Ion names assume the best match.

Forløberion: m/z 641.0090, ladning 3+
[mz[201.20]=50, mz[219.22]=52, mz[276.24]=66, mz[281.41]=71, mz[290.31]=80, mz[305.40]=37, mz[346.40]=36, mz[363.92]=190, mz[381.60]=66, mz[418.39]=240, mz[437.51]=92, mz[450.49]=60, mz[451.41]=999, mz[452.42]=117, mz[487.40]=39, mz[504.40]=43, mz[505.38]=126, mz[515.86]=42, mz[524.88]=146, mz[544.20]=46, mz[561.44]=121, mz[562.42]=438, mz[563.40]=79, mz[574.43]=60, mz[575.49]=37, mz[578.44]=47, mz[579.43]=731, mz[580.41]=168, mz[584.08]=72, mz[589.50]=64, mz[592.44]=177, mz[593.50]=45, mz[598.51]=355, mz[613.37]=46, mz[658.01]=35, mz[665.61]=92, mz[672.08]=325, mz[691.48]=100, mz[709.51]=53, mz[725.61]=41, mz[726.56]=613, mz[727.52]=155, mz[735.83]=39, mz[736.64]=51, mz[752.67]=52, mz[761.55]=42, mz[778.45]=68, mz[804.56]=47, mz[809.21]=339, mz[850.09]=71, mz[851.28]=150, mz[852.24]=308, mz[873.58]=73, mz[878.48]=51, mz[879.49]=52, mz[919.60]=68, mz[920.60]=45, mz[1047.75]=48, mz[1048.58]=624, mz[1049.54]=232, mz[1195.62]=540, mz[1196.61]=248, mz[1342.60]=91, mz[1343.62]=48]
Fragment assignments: y1 +K[+304.2054] (451.41), y2 +Q (579.43), y2 2+ (290.31), y3 +F (726.56), y3 2+ (363.92), y4 +F (873.58), y4 2+ (437.51), y8 2+ (665.61), y10 2+ +SS (752.67), b1 +[+304.2054]-L (418.39), b2 +S (505.38), b3 +S (592.44), b5 +PD (804.56), b6 +D (919.60), b7 +E (1048.58), b7 2+ (524.88), b8 +F (1195.62), b8 2+ (598.51), b9 +F (1342.60), b9 2+ (672.08), b10 2+ +Q (735.83), y2-H2O (561.44), y2-NH3 (562.42), b2-H2O (487.40), b3-H2O (574.43), b7-H2O 2+ (515.86), b8-H2O 2+ (589.50), y1 iso1 (452.42), y2-NH3 iso1 (563.40), y2 iso1 (580.41), b3 iso1 (593.50), y3 iso1 (727.52), b6 iso1 (920.60), b7 iso1 (1049.54), b8 iso1 (1196.61), b9 iso1 (1343.62)
Best match: [+304.2054]-LSSPDDEFFQK[+304.2054] (very strong, 99%)
Modifications: an iTRAQ 8-plex tag on the N-terminus and an iTRAQ 8-plex tag on K11; Precursor mass error: -2.0 ppm; Matched intensity: 78%; Source protein: Syntaxin-4 (Stx4, Q08850); Location: 34-44; Residues whose order the peaks leave open: P4-D5

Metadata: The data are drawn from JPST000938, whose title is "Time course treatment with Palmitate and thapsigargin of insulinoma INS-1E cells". Origin (species): Rattus rattus. The proteins were cleaved with trypsin. Note that the data were acquired on LTQ Orbitrap Velos with CID fragmentation. Low-resolution MS/MS; allow 0.5 m/z on fragment masses.